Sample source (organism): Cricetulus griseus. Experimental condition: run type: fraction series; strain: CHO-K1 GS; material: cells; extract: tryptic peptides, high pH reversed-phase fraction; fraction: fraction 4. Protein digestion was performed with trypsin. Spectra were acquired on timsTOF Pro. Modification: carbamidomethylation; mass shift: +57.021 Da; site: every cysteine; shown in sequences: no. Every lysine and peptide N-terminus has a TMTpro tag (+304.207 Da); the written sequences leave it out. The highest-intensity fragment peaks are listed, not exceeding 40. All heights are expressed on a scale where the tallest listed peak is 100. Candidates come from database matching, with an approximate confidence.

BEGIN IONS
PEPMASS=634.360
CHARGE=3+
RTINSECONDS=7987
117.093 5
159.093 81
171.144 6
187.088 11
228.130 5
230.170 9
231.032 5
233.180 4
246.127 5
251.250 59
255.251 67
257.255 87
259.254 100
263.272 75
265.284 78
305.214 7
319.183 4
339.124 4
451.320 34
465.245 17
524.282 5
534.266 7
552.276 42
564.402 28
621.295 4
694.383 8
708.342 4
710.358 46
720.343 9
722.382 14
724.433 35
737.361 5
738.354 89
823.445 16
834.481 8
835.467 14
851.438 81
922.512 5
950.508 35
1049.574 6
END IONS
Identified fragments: 159.09 immonium W | 305.21 cleaved tag | 451.32 y(1) | 465.25 b(1) | 524.28 a(2) | 534.27 b(2)-H2O | 552.28 b(2) | 564.40 y(2) | 710.36 a(3) | 720.34 b(3)-H2O | 724.43 y(3) | 738.35 b(3) | 823.45 a(4) | 834.48 y(4)-H2O | 835.47 y(4)-NH3 | 851.44 b(4) | 922.51 a(5) | 950.51 b(5) | 1049.57 b(6)
Ranking: {"CSWLVVQCLK": 0.99}
Elemental formula: C73[13C]14H143N17[15N]4O21S2; Cleavages seen: 9 of 9; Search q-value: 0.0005; Neutral mass: 1900.058 Da